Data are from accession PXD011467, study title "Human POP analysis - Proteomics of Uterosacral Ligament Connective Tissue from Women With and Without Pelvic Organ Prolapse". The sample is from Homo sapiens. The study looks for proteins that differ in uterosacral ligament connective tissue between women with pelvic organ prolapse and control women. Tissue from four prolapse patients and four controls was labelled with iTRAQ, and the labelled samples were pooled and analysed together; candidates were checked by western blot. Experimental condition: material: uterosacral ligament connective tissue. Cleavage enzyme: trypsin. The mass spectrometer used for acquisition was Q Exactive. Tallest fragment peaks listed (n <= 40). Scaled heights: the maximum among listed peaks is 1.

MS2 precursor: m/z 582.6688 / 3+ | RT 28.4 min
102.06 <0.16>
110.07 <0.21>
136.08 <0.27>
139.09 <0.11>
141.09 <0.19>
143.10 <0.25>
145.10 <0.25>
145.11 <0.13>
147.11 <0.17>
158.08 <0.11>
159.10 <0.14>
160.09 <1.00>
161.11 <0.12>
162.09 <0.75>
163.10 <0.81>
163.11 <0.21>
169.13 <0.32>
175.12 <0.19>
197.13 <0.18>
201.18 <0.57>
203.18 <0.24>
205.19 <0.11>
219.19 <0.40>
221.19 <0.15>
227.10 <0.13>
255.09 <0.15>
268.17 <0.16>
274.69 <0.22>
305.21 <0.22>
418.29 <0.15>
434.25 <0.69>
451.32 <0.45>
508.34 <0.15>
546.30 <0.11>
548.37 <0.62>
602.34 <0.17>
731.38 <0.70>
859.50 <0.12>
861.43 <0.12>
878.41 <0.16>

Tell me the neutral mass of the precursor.
1744.985 Da, obtained as 3 × (m/z − 1.00728).

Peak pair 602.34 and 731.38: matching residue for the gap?
Gap: 129.04 | Match: glutamate (E) | Residue mass: 129.04

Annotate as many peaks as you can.
b(4) = 731.38; b(1) = 434.25; y(2) = 548.37; y(1) = 451.32; intact tag = 305.21; y(2)^2 = 274.69; b(3) = 602.34; immonium E = 102.06; int PVA = 268.17

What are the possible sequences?
(itraq8)-EPAEPVAAEPK(itraq8)
How sure: 0.99
Other candidates: none in contention

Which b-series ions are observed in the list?
b1, b3 and b4.

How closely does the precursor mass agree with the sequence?
Taking 582.6680 as the calculated m/z, the error equals +1.4 ppm.

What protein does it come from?
PDZ and LIM domain protein 4 (PDLIM4, P50479), residues 196 to 206.